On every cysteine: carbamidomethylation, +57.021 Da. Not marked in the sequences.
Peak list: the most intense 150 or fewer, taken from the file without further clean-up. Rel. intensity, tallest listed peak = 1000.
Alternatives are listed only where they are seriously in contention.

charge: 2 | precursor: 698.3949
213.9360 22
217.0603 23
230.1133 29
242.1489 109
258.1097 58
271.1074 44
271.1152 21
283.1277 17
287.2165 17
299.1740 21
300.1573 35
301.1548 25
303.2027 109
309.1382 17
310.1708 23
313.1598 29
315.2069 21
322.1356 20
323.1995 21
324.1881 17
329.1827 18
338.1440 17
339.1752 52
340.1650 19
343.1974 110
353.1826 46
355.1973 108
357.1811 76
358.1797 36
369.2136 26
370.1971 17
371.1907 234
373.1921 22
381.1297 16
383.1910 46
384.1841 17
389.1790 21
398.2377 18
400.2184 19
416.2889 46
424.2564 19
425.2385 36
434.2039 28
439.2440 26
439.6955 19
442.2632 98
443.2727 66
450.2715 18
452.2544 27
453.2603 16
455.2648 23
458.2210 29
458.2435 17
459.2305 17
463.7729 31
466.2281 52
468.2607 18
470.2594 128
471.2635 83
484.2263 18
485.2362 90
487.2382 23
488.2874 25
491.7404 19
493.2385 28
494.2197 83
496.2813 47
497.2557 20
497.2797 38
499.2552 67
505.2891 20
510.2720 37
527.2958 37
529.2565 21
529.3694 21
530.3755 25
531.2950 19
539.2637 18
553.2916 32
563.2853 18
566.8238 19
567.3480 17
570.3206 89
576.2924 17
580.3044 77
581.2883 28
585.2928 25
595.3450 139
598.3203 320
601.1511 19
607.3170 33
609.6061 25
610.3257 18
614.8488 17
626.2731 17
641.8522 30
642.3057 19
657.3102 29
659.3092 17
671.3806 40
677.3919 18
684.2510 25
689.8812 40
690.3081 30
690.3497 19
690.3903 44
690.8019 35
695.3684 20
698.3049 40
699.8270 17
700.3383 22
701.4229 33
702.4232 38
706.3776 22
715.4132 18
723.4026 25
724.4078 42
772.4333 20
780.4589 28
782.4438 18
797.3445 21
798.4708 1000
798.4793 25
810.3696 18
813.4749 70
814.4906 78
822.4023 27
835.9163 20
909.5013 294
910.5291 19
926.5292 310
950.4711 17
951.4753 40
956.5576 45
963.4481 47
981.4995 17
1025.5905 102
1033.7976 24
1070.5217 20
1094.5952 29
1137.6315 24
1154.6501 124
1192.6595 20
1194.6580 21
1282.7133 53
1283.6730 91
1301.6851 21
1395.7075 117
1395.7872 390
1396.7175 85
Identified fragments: y3 +VGK = 303.2027, y4 +L = 416.2889, y5 +I = 529.3694, y7 +GD = 701.4229, y8 +P = 798.4708, y9 +Q = 926.5292, y9++ = 463.7729, y10 +V = 1025.5905, y11 +E = 1154.6501, y13 +GA = 1282.7133, y13++ = 641.8522, b3 +IGA = 242.1489, b4 +E = 371.1907, b5 +V = 470.2594, b6 +Q = 598.3203, b7 +P = 695.3684, b12 = 1192.6595, y8-H2O = 780.4589, y9-NH3 = 909.5013, y11-NH3 = 1137.6315, b4-H2O = 353.1826, b5-H2O = 452.2544, b6-H2O = 580.3044, b6-NH3 = 581.2883, a4 = 343.1974, a5 = 442.2632, a6 = 570.3206, precursor-NH3++ = 689.8812, precursor = 1395.7872, GAE internal = 258.1097, AEV internal = 300.1573, PGDI internal = 383.1910, PGDILV internal = 595.3450, b5-H2O iso1 = 453.2603, b5 iso1 = 471.2635
Sequence: IGAEVQPGDILVGK, 0.99
Modifications: none | Molecular formula: C62H106N16O20 | Intensity explained: 55% | Cleavages seen: 10 of 13 | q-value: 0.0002 | From protein: DNA-directed RNA polymerase subunit beta (rpoB, B8GZW7) | Location: 879-892 | Taxon: Caulobacter vibrioides | Observed mass: 1394.775 Da | Residues whose order the peaks leave open: G2-A3, G8-D9, G13-K14

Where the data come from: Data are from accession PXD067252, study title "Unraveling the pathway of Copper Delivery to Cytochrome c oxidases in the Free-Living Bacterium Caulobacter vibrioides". Sampled organism(s): Caulobacter vibrioides NA1000. The sample: strain: NA1000; material: whole cells. The protease here was trypsin. The instrument used was timsTOF Pro.